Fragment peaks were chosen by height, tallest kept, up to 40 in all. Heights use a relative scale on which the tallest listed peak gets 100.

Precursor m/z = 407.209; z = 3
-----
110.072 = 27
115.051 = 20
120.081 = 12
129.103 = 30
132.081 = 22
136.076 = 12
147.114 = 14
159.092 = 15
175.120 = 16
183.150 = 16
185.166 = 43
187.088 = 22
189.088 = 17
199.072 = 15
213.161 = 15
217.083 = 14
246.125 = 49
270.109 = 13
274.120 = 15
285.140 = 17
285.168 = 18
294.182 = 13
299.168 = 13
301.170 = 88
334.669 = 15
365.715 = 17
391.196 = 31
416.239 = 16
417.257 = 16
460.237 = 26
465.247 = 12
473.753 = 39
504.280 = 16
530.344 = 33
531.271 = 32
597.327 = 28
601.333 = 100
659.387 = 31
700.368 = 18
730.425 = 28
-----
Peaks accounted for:
ion	m/z
y1-H2O	129.10
y1	147.11
Imm-W	159.09
a2	246.13
b2	274.12
y6++	365.72
y7++	416.24
y3	417.26
y8++	473.75
y4	530.34
y5	659.39
y6	730.43
Proposed sequence: SWDTAEINRK [99%]
Mods: none | Calculated monoisotopic mass: 1218.5993 Da | Share of listed intensity explained: 31% | Bond coverage: 7 of 9 | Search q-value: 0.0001 | From protein: Uncharacterized protein (DEACI_2648, A0A8S0VXJ7) | Order not shown by the fragments: S1-W2, N8-R9

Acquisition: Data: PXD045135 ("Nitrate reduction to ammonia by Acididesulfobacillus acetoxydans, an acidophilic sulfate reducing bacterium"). Taxon: Acididesulfobacillus acetoxydans. Conditions of this sample: strain: DSM 29876; material: cells; medium: anoxic basal medium with glycerol and yeast extract; time: mid-exponential phase; treatment: sulfate as electron acceptor (20 mM sulfate). The protease here was trypsin. Acquired on Orbitrap Exploris 480 with HCD.